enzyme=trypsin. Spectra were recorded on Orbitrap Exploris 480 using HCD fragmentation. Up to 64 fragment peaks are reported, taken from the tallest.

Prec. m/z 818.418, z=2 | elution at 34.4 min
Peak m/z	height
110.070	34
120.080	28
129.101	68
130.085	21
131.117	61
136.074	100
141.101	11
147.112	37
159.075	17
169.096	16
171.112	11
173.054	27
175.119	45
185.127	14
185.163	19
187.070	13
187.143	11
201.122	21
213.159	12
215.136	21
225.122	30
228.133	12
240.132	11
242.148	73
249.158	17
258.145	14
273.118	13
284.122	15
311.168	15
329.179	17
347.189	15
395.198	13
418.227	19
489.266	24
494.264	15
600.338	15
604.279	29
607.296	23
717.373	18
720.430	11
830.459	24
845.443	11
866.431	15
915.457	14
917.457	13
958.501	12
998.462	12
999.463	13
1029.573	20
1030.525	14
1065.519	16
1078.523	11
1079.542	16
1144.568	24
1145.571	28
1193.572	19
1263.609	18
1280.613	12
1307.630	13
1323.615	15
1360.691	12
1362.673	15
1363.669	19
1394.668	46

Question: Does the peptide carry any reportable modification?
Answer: No.

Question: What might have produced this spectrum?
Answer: LQSYDAQLIDAAAEK
Est. probability: 0.99

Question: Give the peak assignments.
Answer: y1-H2O 129.101, y1-NH3 130.085, immonium Y 136.074, y1 147.112, b2-NH3 225.122, b2 242.148, y2-H2O 258.145, b3-H2O 311.168, b3 329.179, y3 347.189, y4 418.227, y5 489.266, y7 717.373, y8 830.459, y9 958.501, y11 1144.568, y11 isotope 1145.571, y12 1307.630, y13 1394.668

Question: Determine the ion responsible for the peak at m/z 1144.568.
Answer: Peak at m/z 1144.568, assigned y11: the last 11 residues (DAQLIDAAAEK), charge 1+.

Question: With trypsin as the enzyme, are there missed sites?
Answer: The peptide contains none.